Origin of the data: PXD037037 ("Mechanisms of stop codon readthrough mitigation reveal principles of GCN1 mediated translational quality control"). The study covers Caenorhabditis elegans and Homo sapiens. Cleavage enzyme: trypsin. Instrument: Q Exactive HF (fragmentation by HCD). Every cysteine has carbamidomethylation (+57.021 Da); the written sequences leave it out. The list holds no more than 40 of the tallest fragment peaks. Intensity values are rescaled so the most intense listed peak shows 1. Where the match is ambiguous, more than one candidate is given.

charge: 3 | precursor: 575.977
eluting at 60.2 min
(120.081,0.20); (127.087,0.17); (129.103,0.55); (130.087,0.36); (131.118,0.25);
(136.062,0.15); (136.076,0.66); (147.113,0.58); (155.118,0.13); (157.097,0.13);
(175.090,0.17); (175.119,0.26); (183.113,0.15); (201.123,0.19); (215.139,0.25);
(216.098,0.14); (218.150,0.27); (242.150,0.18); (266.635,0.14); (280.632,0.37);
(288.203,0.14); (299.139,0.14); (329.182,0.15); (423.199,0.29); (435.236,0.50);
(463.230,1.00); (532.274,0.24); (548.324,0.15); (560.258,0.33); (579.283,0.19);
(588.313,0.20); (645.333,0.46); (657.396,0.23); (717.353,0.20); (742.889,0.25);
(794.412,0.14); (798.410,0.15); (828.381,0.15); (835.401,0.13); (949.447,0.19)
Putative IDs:
  IQEQEGRLDPTLQAK (confidence 0.90)
Chemical formula: C73H124N22O26; Share of listed intensity explained: 28%; Protein: Uncharacterized protein (CELE_F44G4.3, Q20413); Location: 70-84; Measured neutral mass: 1724.909 Da; Order not fixed by the main ion series: I1-Q2, E3-D9, P10-Q13
Annotation: 147.113: y1 +K, 218.150: y2 +A, 657.396: y6, 742.889: y13^2, 242.150: b2 +IQ, 129.103: y1-H2O, 130.087: y1-NH3, 201.123: y2-NH3, 329.182: y3-NH3, 798.410: y14-NH3^2